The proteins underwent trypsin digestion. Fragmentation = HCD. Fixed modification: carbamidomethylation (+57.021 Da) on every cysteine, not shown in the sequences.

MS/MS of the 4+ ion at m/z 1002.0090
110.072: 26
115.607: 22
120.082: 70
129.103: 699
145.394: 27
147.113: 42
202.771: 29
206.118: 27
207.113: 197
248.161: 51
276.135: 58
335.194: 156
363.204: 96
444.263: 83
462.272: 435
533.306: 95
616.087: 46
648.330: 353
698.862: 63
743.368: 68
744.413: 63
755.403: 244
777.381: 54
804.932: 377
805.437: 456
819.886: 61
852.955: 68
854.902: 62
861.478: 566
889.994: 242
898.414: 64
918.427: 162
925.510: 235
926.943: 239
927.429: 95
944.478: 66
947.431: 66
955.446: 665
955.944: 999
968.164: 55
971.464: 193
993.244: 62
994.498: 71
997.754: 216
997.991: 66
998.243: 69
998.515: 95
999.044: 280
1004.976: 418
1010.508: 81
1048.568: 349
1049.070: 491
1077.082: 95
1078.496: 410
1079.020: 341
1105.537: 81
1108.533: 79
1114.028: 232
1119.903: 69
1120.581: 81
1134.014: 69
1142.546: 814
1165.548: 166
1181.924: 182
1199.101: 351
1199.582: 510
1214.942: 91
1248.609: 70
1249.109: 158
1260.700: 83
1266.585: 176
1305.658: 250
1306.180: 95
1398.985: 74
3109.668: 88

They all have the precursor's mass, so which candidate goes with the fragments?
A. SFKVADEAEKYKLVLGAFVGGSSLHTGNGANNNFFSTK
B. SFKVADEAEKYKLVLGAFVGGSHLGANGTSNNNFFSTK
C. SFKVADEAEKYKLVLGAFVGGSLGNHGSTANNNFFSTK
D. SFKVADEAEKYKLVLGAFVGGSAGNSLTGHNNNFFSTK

Which one? D, SFKVADEAEKYKLVLGAFVGGSAGNSLTGHNNNFFSTK.

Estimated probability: 0.99
Assigned peaks:
110.072: imm(H)
120.082: imm(F)
129.103: y1-18
147.113: y1
207.113: a2
248.161: y2
276.135: GAF internal
335.194: y3
363.204: b3
444.263: b4-18
462.272: b4
533.306: b5
648.330: b6
698.862: b12^2
743.368: y6
755.403: b13^2
777.381: b7
804.932: b14^2
805.437: b14^2 M+1
852.955: b15-17^2
854.902: y16^2
861.478: b15^2
889.994: b16^2
898.414: y17^2
918.427: y18-17^2
925.510: b17^2
926.943: y18^2
955.446: y19^2
955.944: y19^2 M+1
971.464: y8
997.754: precursor-17^4
999.044: b18^2
1004.976: y20^2
1048.568: b19^2
1049.070: b19^2 M+1
1077.082: b20^2
1078.496: y21^2
1105.537: b10
1108.533: y9
1114.028: y22^2
1119.903: y32^3
1134.014: y23-17^2
1142.546: y23^2
1165.548: y10
1181.924: y34^3
1199.101: y24^2
1214.942: y35^3
1248.609: y25^2
1249.109: y25^2 M+1
1266.585: y11